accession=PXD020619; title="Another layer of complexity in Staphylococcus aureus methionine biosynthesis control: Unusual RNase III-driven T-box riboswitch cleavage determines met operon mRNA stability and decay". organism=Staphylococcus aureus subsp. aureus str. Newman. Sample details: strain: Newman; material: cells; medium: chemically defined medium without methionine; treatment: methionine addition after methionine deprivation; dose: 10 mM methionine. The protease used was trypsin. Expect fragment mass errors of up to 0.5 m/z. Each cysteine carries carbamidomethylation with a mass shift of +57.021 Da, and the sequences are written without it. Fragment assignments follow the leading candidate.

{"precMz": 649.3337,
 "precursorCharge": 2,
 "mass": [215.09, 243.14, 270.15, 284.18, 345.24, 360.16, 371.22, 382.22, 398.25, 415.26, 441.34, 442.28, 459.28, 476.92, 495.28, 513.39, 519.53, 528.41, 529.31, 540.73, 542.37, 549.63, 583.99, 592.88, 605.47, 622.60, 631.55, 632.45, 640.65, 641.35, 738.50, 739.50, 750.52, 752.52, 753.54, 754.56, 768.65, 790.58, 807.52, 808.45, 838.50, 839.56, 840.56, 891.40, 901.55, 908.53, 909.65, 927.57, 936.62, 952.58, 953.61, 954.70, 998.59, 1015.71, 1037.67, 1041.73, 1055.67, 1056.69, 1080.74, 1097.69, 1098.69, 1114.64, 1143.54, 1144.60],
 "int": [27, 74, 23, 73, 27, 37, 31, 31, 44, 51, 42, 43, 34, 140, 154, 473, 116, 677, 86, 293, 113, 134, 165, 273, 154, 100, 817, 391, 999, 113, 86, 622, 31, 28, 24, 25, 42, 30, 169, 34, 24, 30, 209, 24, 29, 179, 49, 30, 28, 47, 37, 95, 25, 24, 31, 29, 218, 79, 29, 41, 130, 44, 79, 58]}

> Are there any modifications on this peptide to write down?
Yes. Mods: a heavy SILAC label on K7 and a heavy SILAC label on K11.

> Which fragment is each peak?
a2 215.09 | b2 243.14 | y2 270.15 | y3 371.22 | y9-H2O^2 519.53 | y9^2 528.41 | y10-H2O^2 583.99 | y10^2 592.88 | precursor-H2O^2 640.65 | y6 750.52 | y7-NH3 790.58 | y7 807.52 | y7 isotope 808.45 | y8 908.53 | b8 927.57 | y9-H2O 1037.67 | y9 1055.67 | y9 isotope 1056.69 | b10 1143.54 | b10 isotope 1144.60

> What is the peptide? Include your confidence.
{"IEFTGNK[+8.0142]ETDK[+8.0142]": "99%"}